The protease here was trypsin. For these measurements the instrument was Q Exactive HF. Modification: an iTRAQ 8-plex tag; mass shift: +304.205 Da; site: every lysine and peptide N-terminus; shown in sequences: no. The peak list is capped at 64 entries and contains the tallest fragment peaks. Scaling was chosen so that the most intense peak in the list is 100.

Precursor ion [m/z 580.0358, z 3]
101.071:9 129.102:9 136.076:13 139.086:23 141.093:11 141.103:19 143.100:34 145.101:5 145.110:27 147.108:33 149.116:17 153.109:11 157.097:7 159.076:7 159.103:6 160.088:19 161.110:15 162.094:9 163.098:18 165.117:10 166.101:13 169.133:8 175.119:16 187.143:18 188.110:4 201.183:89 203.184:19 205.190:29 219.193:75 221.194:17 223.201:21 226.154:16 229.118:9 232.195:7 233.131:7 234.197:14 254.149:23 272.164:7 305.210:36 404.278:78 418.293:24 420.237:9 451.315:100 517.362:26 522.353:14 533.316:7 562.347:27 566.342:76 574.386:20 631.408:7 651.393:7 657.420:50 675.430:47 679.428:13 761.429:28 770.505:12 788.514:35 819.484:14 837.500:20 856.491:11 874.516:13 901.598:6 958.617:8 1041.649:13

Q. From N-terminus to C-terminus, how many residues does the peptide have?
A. 11 residues in total.

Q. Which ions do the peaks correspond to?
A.
451.32  y1+
404.28  b1+
566.34  y2+
657.42  b4-H2O+
675.43  b4+
305.21  tag ion
788.51  b5+
517.36  b2+
837.50  y5+
574.39  b3+
819.48  y5-H2O+
1041.65  b8-H2O+
679.43  y3+
770.51  b5-H2O+
958.62  b7+
901.60  b6+

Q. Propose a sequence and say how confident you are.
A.
1) VIGTLLGTIDK - very high, 99%

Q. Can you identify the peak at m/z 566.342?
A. Ion: y2+. m/z: 566.342. Corresponds to the last 2 residues (DK), charge 1+.

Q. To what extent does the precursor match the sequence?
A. Referenced to the computed m/z of 580.0360, the error is -0.3 ppm.

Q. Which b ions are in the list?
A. b1, b2, b3, b4, b5, b6 and b7.

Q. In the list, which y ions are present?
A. y1, y2, y3 and y5.